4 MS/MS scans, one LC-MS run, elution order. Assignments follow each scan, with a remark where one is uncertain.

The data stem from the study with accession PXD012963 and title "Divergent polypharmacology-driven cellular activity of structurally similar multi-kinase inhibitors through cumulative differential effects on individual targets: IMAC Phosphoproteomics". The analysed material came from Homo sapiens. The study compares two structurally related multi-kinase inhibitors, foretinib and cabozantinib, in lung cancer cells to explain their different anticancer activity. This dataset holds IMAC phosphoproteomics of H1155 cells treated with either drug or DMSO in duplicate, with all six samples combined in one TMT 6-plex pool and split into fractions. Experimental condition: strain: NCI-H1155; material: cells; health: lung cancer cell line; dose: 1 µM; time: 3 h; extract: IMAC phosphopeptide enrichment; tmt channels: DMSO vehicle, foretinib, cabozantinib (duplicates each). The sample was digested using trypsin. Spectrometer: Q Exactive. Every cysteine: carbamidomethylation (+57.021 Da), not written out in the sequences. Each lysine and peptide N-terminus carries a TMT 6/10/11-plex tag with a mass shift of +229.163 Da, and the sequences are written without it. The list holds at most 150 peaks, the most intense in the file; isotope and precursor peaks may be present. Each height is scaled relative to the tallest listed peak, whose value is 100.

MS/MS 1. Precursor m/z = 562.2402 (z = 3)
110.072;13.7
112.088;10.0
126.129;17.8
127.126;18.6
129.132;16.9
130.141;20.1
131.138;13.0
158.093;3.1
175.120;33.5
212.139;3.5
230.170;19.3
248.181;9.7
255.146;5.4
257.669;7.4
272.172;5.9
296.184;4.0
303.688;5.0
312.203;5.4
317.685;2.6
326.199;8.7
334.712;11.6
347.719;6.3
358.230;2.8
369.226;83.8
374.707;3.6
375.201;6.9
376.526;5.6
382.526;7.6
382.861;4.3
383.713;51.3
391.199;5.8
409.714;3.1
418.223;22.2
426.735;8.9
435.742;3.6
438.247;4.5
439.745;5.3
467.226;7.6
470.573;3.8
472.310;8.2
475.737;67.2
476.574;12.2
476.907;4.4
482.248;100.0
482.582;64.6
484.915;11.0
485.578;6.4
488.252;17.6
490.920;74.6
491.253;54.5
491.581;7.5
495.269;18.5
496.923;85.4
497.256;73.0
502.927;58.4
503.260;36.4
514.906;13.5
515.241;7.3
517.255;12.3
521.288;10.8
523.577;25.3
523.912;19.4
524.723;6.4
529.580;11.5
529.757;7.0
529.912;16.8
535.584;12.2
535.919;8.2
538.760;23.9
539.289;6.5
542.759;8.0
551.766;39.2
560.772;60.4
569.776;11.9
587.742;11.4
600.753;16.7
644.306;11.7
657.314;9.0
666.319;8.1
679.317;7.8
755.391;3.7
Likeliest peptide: GARHDS[Phospho]DTS[Phospho]PPR
Match probability: 98%
Modified residues: phosphorylation on S6 and phosphorylation on S9
Fragment annotation:
175.12 y1
272.17 y2
369.23 y3
358.23 b2
257.67 b3++
326.20 b4++
383.71 b5++
524.72 b7++
158.09 y1-NH3
255.15 y2-NH3
438.25 y4-H3PO4
317.69 b4-NH3++
374.71 b5-H2O++
375.20 b5-NH3++
418.22 b6-H3PO4++
475.74 b7-H3PO4++
529.58 precursor-H3PO4+++
110.07 H immonium
112.09 R-NH3 immonium
230.17 cleaved tag
126.13 tag reporter
127.13 tag reporter
129.13 tag reporter
130.14 tag reporter
131.14 tag reporter
529.91 precursor-H3PO4+++ isotope

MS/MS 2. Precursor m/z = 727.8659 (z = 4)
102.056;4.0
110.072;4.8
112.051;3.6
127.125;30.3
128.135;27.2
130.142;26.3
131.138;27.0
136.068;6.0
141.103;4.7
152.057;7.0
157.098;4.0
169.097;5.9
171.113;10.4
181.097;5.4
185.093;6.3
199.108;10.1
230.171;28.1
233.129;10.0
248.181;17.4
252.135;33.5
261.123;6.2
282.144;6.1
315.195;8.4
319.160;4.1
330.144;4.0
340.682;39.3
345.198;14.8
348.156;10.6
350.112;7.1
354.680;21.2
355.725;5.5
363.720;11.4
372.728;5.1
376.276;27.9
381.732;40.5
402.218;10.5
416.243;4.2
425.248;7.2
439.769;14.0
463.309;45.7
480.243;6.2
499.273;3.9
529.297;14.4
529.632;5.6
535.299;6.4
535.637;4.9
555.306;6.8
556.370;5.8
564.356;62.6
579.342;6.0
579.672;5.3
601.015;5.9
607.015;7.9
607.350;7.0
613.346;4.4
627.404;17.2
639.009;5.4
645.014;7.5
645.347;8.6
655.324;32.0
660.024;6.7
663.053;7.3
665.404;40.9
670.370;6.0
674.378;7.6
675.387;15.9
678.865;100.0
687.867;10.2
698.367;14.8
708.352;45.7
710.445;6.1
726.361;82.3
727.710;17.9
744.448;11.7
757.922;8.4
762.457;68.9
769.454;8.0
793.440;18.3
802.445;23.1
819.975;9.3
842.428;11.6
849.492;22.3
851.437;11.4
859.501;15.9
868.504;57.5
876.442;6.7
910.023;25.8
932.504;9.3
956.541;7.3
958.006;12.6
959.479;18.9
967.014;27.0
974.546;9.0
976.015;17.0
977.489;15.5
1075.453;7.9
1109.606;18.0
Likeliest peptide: DGPS[Phospho]SAPAT[Phospho]PTKAPYSPTTSK
Match probability: 55%
Lower-ranked matches: DGPSS[Phospho]APAT[Phospho]PTKAPYSPTTSK - 40%
These differ only in where the modification sits.
Fragment annotation, assuming the first:
376.28 y1
463.31 y2
564.36 y3
665.40 y4
762.46 y5
381.73 y5++
849.49 y6
425.25 y6++
1109.61 y8
555.31 y8++
769.45 y10++
819.98 y11++
868.50 y12++
579.34 y12+++
345.20 b1
402.22 b2
499.27 b3
744.45 y5-H2O
372.73 y5-H2O++
416.24 y6-H2O++
859.50 y12-H2O++
910.02 y13-H3PO4++
655.32 b5-H3PO4
851.44 b13-H3PO4++
141.10 AP-CO internal
157.10 SP-CO internal
169.10 AP internal
171.11 PT-CO internal
181.10 PT-H2O internal
185.09 SP internal
199.11 PT internal
233.13 PY-CO internal
261.12 PY internal
330.14 PYS-H2O internal
348.16 PYS internal
350.11 PAT[Phospho] internal
556.37 PTK internal
627.40 PTKA internal
230.17 cleaved tag
127.13 tag reporter
128.14 tag reporter
130.14 tag reporter
131.14 tag reporter
579.67 y12+++ isotope

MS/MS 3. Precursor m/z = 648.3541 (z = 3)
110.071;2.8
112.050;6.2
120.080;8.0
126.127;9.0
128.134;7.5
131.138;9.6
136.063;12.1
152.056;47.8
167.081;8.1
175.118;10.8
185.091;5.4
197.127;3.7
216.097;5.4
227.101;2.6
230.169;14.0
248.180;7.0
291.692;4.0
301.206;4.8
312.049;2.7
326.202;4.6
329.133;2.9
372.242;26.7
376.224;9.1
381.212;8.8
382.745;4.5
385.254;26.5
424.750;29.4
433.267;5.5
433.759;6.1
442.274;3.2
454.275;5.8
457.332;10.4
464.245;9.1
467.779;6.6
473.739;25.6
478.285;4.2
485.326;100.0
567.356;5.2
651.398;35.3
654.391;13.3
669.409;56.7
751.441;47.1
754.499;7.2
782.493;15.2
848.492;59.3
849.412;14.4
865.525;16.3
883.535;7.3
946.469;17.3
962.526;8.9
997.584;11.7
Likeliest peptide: AALPSLTNPPSLS[Phospho]PIR
Match probability: 99%
Modified residues: phosphorylation on S13
Fragment annotation:
175.12 y1
385.25 y3
849.41 y7
946.47 y8
473.74 y8++
301.21 b1
372.24 b2
485.33 b3
669.41 b5
782.49 b6
883.54 b7
997.58 b8
454.28 y4-H3PO4
567.36 y5-H3PO4
654.39 y6-H3PO4
751.44 y7-H3PO4
376.22 y7-H3PO4++
848.49 y8-H3PO4
424.75 y8-H3PO4++
651.40 b5-H2O
865.53 b7-H2O
457.33 a3
754.50 a6
167.08 PS-H2O internal
185.09 PS internal
216.10 TN internal
230.17 cleaved tag
126.13 tag reporter
128.13 tag reporter
131.14 tag reporter

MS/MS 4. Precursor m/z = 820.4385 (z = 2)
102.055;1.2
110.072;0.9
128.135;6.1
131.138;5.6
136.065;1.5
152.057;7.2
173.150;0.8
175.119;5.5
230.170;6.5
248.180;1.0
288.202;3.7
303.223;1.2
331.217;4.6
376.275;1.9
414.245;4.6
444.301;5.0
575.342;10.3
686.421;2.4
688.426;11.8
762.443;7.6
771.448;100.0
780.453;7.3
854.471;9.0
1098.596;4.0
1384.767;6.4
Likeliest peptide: TLMLPLTEGS[Phospho]LR
Match probability: 95%
Lower-ranked matches: TLMLPLT[Phospho]EGSLR - 5%
These differ only in where the modification sits.
Modified residues: phosphorylation on S10
Fragment annotation, assuming the first:
175.12 y1
288.20 y2
331.22 b1
444.30 b2
575.34 b3
688.43 b4
414.25 y4-H3PO4
854.47 y8-H3PO4
1098.60 y10-H3PO4
303.22 a1
771.45 precursor-H3PO4++
102.06 E immonium
230.17 cleaved tag
128.14 tag reporter
131.14 tag reporter